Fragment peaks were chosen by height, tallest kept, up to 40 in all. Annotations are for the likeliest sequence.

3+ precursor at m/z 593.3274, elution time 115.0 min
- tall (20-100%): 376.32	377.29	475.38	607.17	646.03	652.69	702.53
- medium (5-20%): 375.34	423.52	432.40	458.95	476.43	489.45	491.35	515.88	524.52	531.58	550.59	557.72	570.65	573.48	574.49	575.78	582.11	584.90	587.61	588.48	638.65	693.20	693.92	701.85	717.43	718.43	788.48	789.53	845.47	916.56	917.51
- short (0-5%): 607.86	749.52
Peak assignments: 376.32: y1, 423.52: b6²⁺, 458.95: b7²⁺, 475.38: y2, 476.43: y2 isotope, 491.35: b2, 515.88: b8²⁺, 531.58: y8²⁺, 588.48: y3, 652.69: b10²⁺, 701.85: b11²⁺ or y11²⁺, 717.43: b4, 788.48: b5, 845.47: b6, 916.56: b7
Candidates, best first:
- [TMT6plex]-FNPEAGANC[Carbamidomethyl]LVK[TMT6plex]: very strong, 99%
Molecular formula: C73[13C]8H130N18[15N]2O22S
Calculated mass: 1776.9598 Da
Precursor mass error: +0.3 ppm
Backbone bonds with an ion: 9 of 11
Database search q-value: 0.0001
Species: Homo sapiens
Observed mass: 1776.960 Da

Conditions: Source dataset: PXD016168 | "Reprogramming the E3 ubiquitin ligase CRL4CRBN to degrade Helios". Organism(s): Homo sapiens. Enzyme: trypsin. Mass spectrometer Orbitrap Fusion Lumos, fragmentation CID. Expect fragment mass errors of up to 0.5 m/z.